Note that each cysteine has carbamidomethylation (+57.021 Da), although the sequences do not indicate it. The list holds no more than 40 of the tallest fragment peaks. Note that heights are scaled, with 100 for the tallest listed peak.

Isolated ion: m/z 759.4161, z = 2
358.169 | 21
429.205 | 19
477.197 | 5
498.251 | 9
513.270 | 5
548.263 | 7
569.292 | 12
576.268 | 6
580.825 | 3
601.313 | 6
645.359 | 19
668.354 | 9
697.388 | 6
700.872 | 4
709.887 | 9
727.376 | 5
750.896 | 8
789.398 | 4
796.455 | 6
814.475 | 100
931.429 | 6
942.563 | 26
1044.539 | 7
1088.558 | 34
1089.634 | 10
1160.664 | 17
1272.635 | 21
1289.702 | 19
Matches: {"VEEAFKPSAELAVK": "99%"}
Mods: none; Share of listed intensity explained: 72%; Bonds covered: 8 of 13; Measured neutral mass: 1516.818 Da
Explained peaks:
358.169 | 21 n/a
429.205 | 19 b4
477.197 | 5 int EEAF
498.251 | 9 n/a
513.270 | 5 n/a
548.263 | 7 n/a
569.292 | 12 int PSAELA
576.268 | 6 b5
580.825 | 3 n/a
601.313 | 6 b11++
645.359 | 19 y12++
668.354 | 9 n/a
697.388 | 6 n/a
700.872 | 4 y13-H2O++
709.887 | 9 y13++
727.376 | 5 n/a
750.896 | 8 prec-NH3++
789.398 | 4 n/a
796.455 | 6 y8-H2O
814.475 | 100 y8
931.429 | 6 n/a
942.563 | 26 y9
1044.539 | 7 n/a
1088.558 | 34 n/a
1089.634 | 10 y10
1160.664 | 17 y11
1272.635 | 21 b12
1289.702 | 19 y12

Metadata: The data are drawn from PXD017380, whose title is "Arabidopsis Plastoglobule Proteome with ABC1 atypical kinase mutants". Sampled organism(s): Arabidopsis thaliana. Sample conditions: strain: Col-0; time: 2.5 weeks growth; medium: soil, 16 hour photoperiod. Protease: trypsin. Run on Q Exactive.